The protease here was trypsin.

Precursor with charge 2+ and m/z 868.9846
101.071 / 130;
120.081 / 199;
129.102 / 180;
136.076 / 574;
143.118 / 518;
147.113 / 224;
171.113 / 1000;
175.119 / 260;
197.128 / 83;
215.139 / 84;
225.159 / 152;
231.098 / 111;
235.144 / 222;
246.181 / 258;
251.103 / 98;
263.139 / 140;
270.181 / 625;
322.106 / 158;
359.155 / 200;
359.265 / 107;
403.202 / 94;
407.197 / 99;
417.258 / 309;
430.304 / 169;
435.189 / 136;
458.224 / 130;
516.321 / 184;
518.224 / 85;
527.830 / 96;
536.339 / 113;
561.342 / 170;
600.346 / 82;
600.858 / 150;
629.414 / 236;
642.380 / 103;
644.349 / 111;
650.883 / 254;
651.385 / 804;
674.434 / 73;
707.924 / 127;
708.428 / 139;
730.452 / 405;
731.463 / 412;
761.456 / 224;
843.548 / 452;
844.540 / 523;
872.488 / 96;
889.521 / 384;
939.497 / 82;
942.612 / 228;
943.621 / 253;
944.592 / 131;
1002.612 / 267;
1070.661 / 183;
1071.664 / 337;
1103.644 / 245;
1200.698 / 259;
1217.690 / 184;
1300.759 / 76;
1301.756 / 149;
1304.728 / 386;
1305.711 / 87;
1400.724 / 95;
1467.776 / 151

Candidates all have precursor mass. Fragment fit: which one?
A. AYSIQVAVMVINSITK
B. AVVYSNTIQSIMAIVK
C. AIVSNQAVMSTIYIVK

The answer is B, AVVYSNTIQSIMAIVK. Matched b and y ions per candidate: 2 for A, 15 for B and 3 for C.

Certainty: 99%
Explained peaks: b_2 171.113, b_3 270.181, Imm-Y 136.076, a_2 143.118, y_12 1304.728, y_8 889.521, y_9 1002.612, y_2 246.181, y_10 1103.644, y_7 761.456, y_1 147.113, internal-VY-CO 235.144, y_11 1217.690, y_1-H2O 129.102, y_5 561.342, y_4 430.304, y_13 1467.776, internal-VY 263.139, Imm-Q 101.071, y_12-NH3++ 644.349, y_3 359.265, internal-YS 251.103, y_8-NH3 872.488, internal-SIMA 403.202, internal-TI 215.139, internal-TI-H2O 197.128, y_11-H2O++ 600.346, y_6 674.434